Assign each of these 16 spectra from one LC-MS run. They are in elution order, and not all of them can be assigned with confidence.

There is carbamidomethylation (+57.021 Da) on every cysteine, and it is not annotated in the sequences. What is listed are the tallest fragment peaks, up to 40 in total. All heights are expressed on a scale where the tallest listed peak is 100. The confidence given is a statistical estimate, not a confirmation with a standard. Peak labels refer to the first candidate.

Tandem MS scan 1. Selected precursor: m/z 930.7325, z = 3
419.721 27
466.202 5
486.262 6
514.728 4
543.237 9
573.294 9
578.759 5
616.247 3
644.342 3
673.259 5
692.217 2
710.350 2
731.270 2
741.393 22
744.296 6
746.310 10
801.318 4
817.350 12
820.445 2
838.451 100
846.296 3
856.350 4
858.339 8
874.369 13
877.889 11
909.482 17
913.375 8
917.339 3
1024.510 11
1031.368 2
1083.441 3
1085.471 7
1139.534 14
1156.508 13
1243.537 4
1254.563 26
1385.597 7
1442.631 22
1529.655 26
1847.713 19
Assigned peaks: -
Top candidate: none found

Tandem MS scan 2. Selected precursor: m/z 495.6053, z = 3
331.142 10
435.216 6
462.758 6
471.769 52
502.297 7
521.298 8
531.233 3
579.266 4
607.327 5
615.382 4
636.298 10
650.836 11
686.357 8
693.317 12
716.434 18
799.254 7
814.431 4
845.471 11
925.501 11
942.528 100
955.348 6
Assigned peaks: y9-H2O^2 (462.758), y9^2 (471.769), y10^2 (521.298), y13^2 (686.357), y9-NH3 (925.501), y9 (942.528)
Top candidate: INSEVVNISLPDGK, tentative

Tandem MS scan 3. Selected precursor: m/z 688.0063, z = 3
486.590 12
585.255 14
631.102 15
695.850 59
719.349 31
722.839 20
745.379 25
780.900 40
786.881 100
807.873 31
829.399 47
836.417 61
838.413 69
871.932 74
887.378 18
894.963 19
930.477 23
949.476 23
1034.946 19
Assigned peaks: y13^2 (695.850), y7 (719.349), y14^2 (745.379), y15^2 (780.900), y8-H2O (829.399), y16^2 (838.413), y17^2 (894.963), y18^2 (930.477)
Top candidate: SDAIDAVGKQETQGDEISAK, fairly confident
Modified residues: none | Formula: C84H140N24O36 | Bond coverage: 7 of 19 | Stretches of unproven order: S1-D2, G8-Q13, G14-K20

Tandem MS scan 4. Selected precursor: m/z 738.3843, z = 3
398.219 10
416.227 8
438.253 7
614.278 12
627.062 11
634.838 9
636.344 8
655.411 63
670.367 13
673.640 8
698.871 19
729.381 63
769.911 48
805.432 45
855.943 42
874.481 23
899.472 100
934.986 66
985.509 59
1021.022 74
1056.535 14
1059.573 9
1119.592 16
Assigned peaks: -
Top candidate: unknown

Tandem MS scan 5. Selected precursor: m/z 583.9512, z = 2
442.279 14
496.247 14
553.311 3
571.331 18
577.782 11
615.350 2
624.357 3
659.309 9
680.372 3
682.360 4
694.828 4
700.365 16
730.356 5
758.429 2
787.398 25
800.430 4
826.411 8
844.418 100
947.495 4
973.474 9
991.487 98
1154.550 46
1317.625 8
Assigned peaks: -
Top candidate: no confident match

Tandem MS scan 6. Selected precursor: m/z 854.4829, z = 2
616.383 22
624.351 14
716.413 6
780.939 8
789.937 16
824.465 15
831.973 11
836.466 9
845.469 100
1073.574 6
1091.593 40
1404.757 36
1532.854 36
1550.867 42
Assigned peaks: y7 (845.469), y9 (1073.574), b10 (1091.593)
Top candidate: VLDLPPDLVEEILSR, tentative

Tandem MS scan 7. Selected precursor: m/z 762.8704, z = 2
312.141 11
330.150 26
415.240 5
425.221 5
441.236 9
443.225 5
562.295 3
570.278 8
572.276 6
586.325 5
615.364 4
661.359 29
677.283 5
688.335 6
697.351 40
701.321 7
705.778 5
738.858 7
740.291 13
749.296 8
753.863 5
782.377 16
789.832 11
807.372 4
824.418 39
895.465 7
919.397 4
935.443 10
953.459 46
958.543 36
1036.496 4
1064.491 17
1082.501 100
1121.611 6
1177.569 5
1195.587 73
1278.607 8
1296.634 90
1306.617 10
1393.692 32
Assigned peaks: -
Top candidate: no reliable match

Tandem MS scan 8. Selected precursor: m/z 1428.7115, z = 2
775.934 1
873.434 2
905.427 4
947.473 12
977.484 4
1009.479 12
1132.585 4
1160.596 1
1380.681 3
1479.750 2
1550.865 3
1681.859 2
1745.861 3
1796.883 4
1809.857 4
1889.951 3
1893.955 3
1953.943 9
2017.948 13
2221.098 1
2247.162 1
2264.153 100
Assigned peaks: -
Top candidate: no confident match

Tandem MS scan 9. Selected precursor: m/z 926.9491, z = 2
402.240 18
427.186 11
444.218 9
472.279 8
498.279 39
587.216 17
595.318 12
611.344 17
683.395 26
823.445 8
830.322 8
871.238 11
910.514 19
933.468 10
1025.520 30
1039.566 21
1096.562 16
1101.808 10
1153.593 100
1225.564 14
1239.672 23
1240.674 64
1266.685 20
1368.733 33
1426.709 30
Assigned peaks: -
Top candidate: no reliable match

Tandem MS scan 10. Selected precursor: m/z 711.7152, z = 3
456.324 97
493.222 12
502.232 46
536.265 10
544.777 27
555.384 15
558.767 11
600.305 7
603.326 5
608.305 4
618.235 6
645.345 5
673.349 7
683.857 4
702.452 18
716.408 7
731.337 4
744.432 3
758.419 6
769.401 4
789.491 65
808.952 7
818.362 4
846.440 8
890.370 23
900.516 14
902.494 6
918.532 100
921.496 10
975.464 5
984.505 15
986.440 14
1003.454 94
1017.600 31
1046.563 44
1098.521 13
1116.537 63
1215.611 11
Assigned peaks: y4 (456.324), b9-H2O^2 (493.222), b9^2 (502.232), y5 (555.384), b10^2 (558.767), b11^2 (608.305), b6 (645.345), y6 (702.452), y7 (789.491), y14^2 (808.952), y8-H2O (900.516), y8 (918.532), a9 (975.464), b9-NH3 (986.440), b9 (1003.454), y9 (1017.600), b10-H2O (1098.521), b10 (1116.537), b11 (1215.611)
Top candidate: IGSQMKENDLVESFVPLVK, confident
Modified residues: none | Formula: C95H157N23O30S | Bond coverage: 9 of 18 | Source protein: Serine/threonine-protein phosphatase 2A 65 kDa regulatory subunit A alpha isoform (PP2AA1, Q38845) | Stretches of unproven order: I1-M5, E7-D9, P16-K19

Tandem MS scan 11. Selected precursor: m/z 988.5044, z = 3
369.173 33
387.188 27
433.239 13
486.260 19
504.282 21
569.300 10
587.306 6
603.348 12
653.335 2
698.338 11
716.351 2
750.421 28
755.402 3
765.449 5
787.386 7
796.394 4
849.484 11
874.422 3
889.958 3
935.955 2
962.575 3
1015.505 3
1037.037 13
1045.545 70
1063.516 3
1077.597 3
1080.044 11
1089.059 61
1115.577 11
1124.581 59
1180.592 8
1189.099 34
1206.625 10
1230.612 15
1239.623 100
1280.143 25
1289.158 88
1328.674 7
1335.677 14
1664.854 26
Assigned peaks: b4 (387.188), y5 (433.239), b5 (486.260), y6 (504.282), b6-H2O (569.300), b6 (587.306), y7 (603.348), b7-H2O (698.338), b7 (716.351), y8 (750.421), b8 (787.386), y9 (849.484), b9 (874.422), y10 (962.575), y20-NH3^2 (1037.037), y20^2 (1045.545), y11 (1077.597), y21-H2O^2 (1080.044), y21^2 (1089.059), y22-H2O^2 (1115.577), y22^2 (1124.581), y23-NH3^2 (1180.592), y23^2 (1189.099), b23^2 (1230.612), y24^2 (1239.623), y25-H2O^2 (1280.143), y25^2 (1289.158), y13 (1335.677), y16 (1664.854)
Top candidate: (+42.01)-ASSVVTEASPTNLNSKEEDLVFVAGATGK, confident
Modified residues: acetylation on the N-terminus | Formula: C127H207N33O48 | Bond coverage: 15 of 28 | Stretches of unproven order: A1-V4, P10-L13, N14-K16, G25-K29

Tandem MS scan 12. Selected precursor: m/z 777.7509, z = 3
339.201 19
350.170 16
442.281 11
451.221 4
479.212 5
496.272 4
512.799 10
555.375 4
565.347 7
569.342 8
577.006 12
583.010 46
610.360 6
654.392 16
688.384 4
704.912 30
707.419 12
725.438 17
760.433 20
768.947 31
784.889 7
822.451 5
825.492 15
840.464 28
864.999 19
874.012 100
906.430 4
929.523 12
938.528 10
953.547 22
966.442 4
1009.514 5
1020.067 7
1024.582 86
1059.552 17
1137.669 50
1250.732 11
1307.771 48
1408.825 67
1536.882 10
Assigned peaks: -
Top candidate: no confident match

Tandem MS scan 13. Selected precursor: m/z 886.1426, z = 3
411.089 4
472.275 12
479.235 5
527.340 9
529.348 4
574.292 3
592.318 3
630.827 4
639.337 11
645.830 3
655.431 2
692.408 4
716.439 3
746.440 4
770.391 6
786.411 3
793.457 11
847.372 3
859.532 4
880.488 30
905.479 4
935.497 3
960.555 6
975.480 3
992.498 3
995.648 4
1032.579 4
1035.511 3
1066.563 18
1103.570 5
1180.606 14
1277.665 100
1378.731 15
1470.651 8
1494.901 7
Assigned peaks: b8-NH3^2 (472.275), y5 (529.348), y11-NH3^2 (630.827), y11^2 (639.337), y6 (692.408), b6 (746.440), y7 (793.457), b7 (859.532), y8 (880.488), y9 (1066.563), y10 (1180.606), y11 (1277.665), y12 (1378.731)
Top candidate: IIYKDLITNGFTPNWSTYAALVR, fairly confident
Modified residues: none | Formula: C125H190N30O34 | Bond coverage: 10 of 22 | Stretches of unproven order: I1-L6, T8-F11, A19-R23

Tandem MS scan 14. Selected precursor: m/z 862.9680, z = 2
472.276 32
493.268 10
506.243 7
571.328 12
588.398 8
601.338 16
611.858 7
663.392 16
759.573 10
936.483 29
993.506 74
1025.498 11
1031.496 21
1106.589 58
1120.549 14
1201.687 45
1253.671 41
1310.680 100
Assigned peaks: b5 (472.276), b6-H2O (601.338), y6 (663.392), y9 (936.483), y10 (993.506), y11 (1106.589), y12 (1253.671), y13 (1310.680)
Top candidate: STLLGFLGGSEGLFAQK, fairly confident
Modified residues: none | Formula: C79H125N19O24 | Bond coverage: 6 of 16 | Stretches of unproven order: S1-L4, G9-E11, G12-K17

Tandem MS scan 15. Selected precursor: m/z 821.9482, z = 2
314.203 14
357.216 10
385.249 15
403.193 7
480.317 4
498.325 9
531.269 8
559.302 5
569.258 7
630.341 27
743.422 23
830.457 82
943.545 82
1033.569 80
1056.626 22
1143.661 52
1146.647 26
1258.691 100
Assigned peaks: y4 (531.269), b6-H2O (569.258), y5 (630.341), y6 (743.422), y7 (830.457), y8 (943.545), y9 (1056.626), y10 (1143.661), y11 (1258.691)
Top candidate: LDGVDSLLSIVQMPR, confident
Modified residues: none | Formula: C71H123N19O23S | Bond coverage: 8 of 14 | Stretches of unproven order: L1-V4, Q12-R15

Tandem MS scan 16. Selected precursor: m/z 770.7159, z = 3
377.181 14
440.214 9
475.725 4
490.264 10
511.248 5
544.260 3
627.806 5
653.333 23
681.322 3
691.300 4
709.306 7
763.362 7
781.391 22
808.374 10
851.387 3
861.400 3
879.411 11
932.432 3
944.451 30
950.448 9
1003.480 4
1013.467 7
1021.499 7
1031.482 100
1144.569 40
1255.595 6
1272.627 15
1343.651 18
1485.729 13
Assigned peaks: b10-NH3^2 (511.248), y12-H2O^2 (627.806), y6-NH3 (681.322), y9-H2O (1013.467), y9 (1031.482), y10 (1144.569), y12-NH3 (1255.595), y12 (1272.627)
Top candidate: FHNTGPSSIPGAIVM(+15.99)SIEDGHK, tentative

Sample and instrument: The analysed material came from Arabidopsis thaliana. The digest was prepared with trypsin. Instrument = Q Exactive.